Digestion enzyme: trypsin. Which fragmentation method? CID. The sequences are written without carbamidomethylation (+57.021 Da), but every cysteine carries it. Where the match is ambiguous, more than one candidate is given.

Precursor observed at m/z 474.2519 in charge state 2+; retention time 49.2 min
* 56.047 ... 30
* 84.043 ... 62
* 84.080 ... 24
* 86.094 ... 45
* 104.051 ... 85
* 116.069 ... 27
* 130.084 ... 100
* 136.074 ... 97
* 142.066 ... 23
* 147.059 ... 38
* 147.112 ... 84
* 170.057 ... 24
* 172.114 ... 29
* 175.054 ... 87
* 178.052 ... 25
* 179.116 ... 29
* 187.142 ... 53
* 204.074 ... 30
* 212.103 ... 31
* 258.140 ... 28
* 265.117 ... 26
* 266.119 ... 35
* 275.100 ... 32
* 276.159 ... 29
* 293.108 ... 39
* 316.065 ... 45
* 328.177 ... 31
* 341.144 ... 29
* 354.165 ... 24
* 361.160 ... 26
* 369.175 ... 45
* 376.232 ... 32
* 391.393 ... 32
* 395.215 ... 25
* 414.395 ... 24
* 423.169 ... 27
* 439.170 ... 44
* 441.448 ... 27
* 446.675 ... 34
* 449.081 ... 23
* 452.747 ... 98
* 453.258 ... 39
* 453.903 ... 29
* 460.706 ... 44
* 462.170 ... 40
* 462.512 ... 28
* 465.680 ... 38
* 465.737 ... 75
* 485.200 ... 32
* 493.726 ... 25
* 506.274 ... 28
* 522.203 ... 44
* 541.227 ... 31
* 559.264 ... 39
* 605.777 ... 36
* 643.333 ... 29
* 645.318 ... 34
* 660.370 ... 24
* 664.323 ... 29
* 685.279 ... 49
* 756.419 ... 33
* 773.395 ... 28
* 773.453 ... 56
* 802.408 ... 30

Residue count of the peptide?
7 amino acid residues.

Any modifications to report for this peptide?
Yes. Modification(s): carbamylation on the N-terminus.

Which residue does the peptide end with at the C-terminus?
K = lysine.

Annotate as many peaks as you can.
y1 (147.11), y2 (276.16), y5 (660.37), y6 (773.45), b1 (175.05), b4 (559.26), y1-NH3 (130.08), y5-NH3 (643.33), y6-NH3 (756.42), a1 (147.06), precursor-NH3++ (465.74), immonium K-NH3 (84.08), immonium L/I (86.09), immonium M (104.05)

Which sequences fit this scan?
{"(carb)-MIDRLEK": "90%"}

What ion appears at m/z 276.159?
The ion y2 gives the peak at m/z 276.159; it corresponds to the last 2 residues (EK), charge 1+.

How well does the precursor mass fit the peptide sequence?
-1.4 ppm, based on a calculated m/z of 474.2526.

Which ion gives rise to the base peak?
Ion: y1-NH3. m/z: 130.084. Corresponds to the last residue (K), charge 1+ after loss of ammonia.